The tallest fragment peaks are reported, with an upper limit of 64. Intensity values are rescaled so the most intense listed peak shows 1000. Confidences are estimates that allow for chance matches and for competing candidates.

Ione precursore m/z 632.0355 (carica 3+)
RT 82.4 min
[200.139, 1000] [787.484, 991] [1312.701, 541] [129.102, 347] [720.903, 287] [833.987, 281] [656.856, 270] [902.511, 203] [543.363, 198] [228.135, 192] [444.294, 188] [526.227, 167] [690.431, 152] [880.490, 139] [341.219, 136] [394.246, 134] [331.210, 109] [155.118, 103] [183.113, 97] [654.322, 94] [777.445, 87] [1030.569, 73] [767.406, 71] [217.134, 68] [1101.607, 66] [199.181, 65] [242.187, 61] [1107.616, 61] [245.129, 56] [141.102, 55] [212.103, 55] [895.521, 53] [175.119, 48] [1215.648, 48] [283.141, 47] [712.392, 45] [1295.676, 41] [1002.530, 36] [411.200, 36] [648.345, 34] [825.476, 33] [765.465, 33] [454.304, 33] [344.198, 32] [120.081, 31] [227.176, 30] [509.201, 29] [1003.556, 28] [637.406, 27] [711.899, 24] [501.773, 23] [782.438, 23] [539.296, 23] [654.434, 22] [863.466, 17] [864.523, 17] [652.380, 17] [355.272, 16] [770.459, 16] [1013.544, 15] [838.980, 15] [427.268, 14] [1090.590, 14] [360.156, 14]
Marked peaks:
imm F	120.081
y1	175.119
int IL-CO	199.181
a2	200.139
int PN	212.103
int PF-CO	217.134
int IL	227.176
b2	228.135
int LK	242.187
int PF	245.129
int PNA	283.141
y3	331.210
b3	341.219
int PFV	344.198
int LLK	355.272
int DPF	360.156
y7 2+	394.246
int PNAQ	411.200
y4-NH3	427.268
y4	444.294
b4	454.304
int PNAQD	526.227
y5	543.363
y12-NH3 2+	648.345
y12 2+	656.856
y6	690.431
y13-H2O 2+	711.899
y13-NH3 2+	712.392
y13 2+	720.903
y7-NH3	770.459
y14 2+	777.445
y7	787.484
y15-NH3 2+	825.476
y15 2+	833.987
y8	902.511
y9-NH3	1013.544
y9	1030.569
b10-NH3	1090.590
y10	1101.607
b10	1107.616
y11	1215.648
y12-NH3	1295.676
y12	1312.701
Rank 1: NILLKPNAQDPFVLGVR
Confidence in the match: high
Modifications: none
Monoisotopic mass: 1893.0836 Da
Mass error: +0.6 ppm
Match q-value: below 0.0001
From protein: Protoporphyrinogen oxidase (KIW84_064321, A0A9D5A5Z7)
Residues: 461-477
Observed mass: 1893.085 Da
Residues whose order the peaks leave open: N1-I2, G15-V16

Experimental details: This sample is of Lathyrus oleraceus origin. The sample: material: chloroplast membrane fraction; extract: sucrose gradient membrane fraction, in-gel tryptic digest. Proteins were digested with trypsin. Recorded on Orbitrap Eclipse.